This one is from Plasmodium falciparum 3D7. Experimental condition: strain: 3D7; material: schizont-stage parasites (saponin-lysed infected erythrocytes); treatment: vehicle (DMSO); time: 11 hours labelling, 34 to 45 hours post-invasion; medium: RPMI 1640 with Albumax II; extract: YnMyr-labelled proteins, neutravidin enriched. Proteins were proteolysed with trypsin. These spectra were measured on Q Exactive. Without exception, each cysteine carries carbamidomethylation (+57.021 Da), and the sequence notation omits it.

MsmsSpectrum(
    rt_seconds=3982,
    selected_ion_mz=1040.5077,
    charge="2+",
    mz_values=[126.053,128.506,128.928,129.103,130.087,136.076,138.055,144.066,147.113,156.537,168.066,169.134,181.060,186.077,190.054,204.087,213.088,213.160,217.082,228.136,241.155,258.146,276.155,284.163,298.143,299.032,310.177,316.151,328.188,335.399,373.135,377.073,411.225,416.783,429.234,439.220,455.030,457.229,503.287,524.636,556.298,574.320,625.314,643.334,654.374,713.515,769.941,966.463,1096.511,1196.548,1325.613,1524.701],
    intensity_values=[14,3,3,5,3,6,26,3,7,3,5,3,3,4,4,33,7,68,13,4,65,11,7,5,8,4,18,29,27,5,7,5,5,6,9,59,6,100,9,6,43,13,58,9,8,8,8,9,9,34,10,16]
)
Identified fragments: y1 at 147.113; y2 at 276.155; y4 at 503.287; y5 at 574.320; y8 at 966.463; y10 at 1196.548; y13 at 1524.701; b2 at 241.155; b3 at 328.188; b4 at 457.229; b5 at 556.298; b6 at 643.334; y1-H2O at 129.103; y1-NH3 at 130.087; y2-H2O at 258.146; b3-H2O at 310.177; b4-H2O at 439.220; b6-H2O at 625.314; b12-H2O at 1325.613; a2 at 213.160; a4 at 429.234; internal SE at 217.082; internal NL at 228.136; internal SEV-H2O at 298.143; internal SEV at 316.151; imm. Y at 136.076
Proposed sequence: (+26)-TLSEVSIQTEDNYANLEK
P(correct): 90%
PTMs: an acetaldehyde adduct on the N-terminus
Calculated mass: 2079.0008 Da
Share of listed intensity explained: 77%
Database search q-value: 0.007
Protein match: Merozoite surface protein 1 (MSP1, Q8I0U8)
Position in protein: 1154-1171
Taxon: Plasmodium falciparum
Observed mass: 2079.001 Da